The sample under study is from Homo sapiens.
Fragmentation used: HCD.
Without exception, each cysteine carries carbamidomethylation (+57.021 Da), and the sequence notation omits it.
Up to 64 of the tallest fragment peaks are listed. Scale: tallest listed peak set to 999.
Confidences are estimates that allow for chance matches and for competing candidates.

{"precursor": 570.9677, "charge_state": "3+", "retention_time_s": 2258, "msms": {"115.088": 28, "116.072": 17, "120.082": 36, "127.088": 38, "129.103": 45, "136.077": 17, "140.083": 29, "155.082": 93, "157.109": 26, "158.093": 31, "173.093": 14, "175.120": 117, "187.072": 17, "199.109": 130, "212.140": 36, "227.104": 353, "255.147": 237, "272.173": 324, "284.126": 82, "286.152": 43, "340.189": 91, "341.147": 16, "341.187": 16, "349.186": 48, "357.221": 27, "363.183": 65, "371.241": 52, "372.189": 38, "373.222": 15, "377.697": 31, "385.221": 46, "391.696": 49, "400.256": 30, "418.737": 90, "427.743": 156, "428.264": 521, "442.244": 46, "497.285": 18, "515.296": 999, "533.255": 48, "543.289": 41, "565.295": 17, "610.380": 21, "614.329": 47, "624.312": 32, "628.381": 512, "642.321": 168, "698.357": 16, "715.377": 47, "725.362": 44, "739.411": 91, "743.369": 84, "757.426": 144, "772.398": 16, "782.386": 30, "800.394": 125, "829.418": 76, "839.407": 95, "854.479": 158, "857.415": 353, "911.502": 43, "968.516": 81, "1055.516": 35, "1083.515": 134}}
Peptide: REVGEATGGPELSGVPR, confident
Modified residues: none
Molecular formula: C71H119N23O26
Calculated mass: 1709.8697 Da
Matched intensity: 93%
Protein: Brevican core protein (BCAN, Q96GW7)
Position in protein: 563-579
Taxon: Homo sapiens
Observed mass: 1709.881 Da
Annotation:
127.088 int GP-28
155.082 int GP
157.109 y1-18
158.093 y1-17
173.093 int AT
175.120 y1
187.072 int GE
199.109 int PE-28
227.104 int PE
255.147 y2-17
272.173 y2
284.126 int GPE
286.152 b2
340.189 int PEL
341.147 int GGPE
363.183 b7-18(2+)
371.241 y3
372.189 b7(2+)
385.221 b3
391.696 b8-18(2+)
418.737 y8-18(2+)
427.743 y8(2+)
428.264 y4
442.244 b4
497.285 y5-18
515.296 y5
533.255 b11-18(2+)
565.295 prec-17(3+)
614.329 a6
624.312 b6-18
628.381 y6
642.321 b6
715.377 a7
725.362 b7-18
739.411 y7-18
743.369 b7
757.426 y7
772.398 a8
782.386 b8-18
800.394 b8
829.418 a9
839.407 b9-18
854.479 y8
857.415 b9
911.502 y9
968.516 y10
1055.516 a11
1083.515 b11